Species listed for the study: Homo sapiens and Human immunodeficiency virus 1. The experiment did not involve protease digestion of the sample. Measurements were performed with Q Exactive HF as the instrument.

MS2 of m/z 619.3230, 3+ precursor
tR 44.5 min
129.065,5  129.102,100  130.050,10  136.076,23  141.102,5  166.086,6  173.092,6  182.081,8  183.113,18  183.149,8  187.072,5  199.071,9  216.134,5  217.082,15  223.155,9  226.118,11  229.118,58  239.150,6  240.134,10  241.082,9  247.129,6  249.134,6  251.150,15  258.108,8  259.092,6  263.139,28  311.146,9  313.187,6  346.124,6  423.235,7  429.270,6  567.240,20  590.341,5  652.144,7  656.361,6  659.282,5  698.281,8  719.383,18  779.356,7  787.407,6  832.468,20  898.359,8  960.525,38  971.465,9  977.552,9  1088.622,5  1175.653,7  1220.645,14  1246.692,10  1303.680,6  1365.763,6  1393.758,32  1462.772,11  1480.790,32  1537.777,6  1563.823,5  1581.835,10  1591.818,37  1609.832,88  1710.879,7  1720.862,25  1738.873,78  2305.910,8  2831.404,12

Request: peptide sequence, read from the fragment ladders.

Precursor record: m/z 619.3230 | charge 3+ | neutral mass 1854.947 Da.

b series, N-terminal end first, starting from the mass of a proton (1.007):
b2 216.134: +215.127 = a gap that fits K + S (order open)
b 590.341: +374.207 = a gap that this step does not resolve
b 719.383: +129.042 = E
b 832.468: +113.085 = L/I
b 960.525: +128.057 = Q
b 1088.622: +128.097 = K
b 1175.653: +87.031 = S
b 1246.692: +71.039 = A
b 1393.758: +147.066 = F
b 1480.790: +87.032 = S
b 1609.832: +129.042 = E
b 1738.873: +129.041 = E
MH+ minus water minus the last b ion: 99.07 = V

From these steps alone: <gap 215.127><gap 374.207>ELQKSAFSEEV. L = Leu or Ile.

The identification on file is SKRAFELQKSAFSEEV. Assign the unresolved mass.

Gap 215.127 -> SK (215.127)
Gap 374.207 -> RAF (374.207)
Whole peptide: calculated 1854.948 Da, measured 1854.947.

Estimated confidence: 0.99
Fragment ions:
199.071 int SE-H2O
216.134 b(2)
217.082 int SE
229.118 y(2)-H2O
241.082 int EE-H2O
247.129 y(2)
259.092 int EE
346.124 int SEE
590.341 b(5)
719.383 b(6)
832.468 b(7)
960.525 b(8)
1088.622 b(9)
1175.653 b(10)
1246.692 b(11)
1365.763 a(12)
1393.758 b(12)
1462.772 b(13)-H2O
1480.790 b(13)
1581.835 a(14)
1591.818 b(14)-H2O
1609.832 b(14)
1710.879 a(15)
1720.862 b(15)-H2O
1738.873 b(15)